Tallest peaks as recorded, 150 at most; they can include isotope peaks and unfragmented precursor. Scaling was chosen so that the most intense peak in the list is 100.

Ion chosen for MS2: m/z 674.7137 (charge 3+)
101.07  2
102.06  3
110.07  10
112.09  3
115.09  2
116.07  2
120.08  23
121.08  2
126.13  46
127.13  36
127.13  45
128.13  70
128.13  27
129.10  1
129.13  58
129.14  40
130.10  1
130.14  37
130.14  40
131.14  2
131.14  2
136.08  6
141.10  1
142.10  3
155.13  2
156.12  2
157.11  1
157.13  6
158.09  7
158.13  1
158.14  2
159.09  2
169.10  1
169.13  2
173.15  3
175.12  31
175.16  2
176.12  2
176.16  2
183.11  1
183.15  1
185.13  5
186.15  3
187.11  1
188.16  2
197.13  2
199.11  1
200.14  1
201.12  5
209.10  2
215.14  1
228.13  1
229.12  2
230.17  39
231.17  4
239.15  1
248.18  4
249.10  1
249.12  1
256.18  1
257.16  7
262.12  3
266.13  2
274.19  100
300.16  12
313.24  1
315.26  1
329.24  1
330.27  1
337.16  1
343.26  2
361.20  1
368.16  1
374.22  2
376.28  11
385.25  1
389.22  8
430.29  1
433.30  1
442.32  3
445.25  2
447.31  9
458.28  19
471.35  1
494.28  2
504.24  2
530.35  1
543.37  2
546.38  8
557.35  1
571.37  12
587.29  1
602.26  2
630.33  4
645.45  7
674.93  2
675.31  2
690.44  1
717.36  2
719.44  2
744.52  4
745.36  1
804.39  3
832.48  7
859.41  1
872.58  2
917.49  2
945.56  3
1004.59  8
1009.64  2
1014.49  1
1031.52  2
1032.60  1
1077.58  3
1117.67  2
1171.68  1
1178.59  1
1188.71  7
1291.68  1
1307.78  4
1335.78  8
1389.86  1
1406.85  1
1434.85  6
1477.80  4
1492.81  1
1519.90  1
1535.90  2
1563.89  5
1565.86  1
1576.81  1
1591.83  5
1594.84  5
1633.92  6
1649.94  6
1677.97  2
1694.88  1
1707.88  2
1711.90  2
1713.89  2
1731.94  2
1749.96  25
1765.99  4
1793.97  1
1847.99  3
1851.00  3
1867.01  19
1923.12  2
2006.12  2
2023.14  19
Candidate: [+229.1629]-K[+100.0160]LFNLSK[+229.1629]EDDVR, 90%
Modified residues: a TMT 6/10/11-plex tag on the N-terminus, succinylation on K1 and a TMT 6/10/11-plex tag on K7
Precursor error: -0.3 ppm
Bond coverage: 10 of 11
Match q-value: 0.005
Source protein: Small ribosomal subunit protein eS6 (RPS6, P62753)
Measured neutral mass: 2021.119 Da
Residues whose order the peaks leave open: F3-N4
Ion assignments: y1 +R = 175.12; y2 +V = 274.19; y3 +D = 389.22; y4 +D = 504.24; y7 +SK[+229.1629]E = 1077.58; b1 +[+229.1629]-K[+100.0160] = 458.28; b2 +L = 571.37; b4 +FN = 832.48; b5 +L = 945.56; b6 +S = 1032.60; b7 +K[+229.1629] = 1389.86; b9 +ED = 1633.92; y1-18 = 157.11; y1-17 = 158.09; y2-18 = 256.18; y2-17 = 257.16; b10-17 = 1731.94; a1 = 430.29; a2 = 543.37; a3 = 690.44; internal-K[+229.1629]EDD = 717.36; Imm-E = 102.06; Imm-R-17 = 112.09; Imm-F = 120.08; cleaved tag = 230.17; reporter = 126.13; reporter = 127.13; reporter = 127.13; reporter = 128.13; reporter = 128.13; reporter = 129.13; reporter = 129.14; reporter = 130.14; reporter = 130.14; reporter = 131.14; reporter = 131.14; Imm-F M+1 = 121.08; y1 M+1 = 176.12; cleaved tag M+1 = 231.17

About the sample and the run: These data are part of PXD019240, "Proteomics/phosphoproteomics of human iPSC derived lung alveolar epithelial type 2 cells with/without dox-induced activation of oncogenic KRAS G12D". The sample was sourced from Homo sapiens. Sample details: strain: iPSC line with NKX2-1 GFP and SFTPC tdTomato reporters; material: iPSC-derived alveolar epithelial type 2 cells; genotype: doxycycline-inducible KRAS G12D in AAVS1; extract: whole proteome; tmt mix: doxycycline vs vehicle. Proteins were subjected to digestion with trypsin. Analysis was carried out on Q Exactive HF-X. Where isotope peaks gave a fragment's charge, it was converted to its singly charged m/z.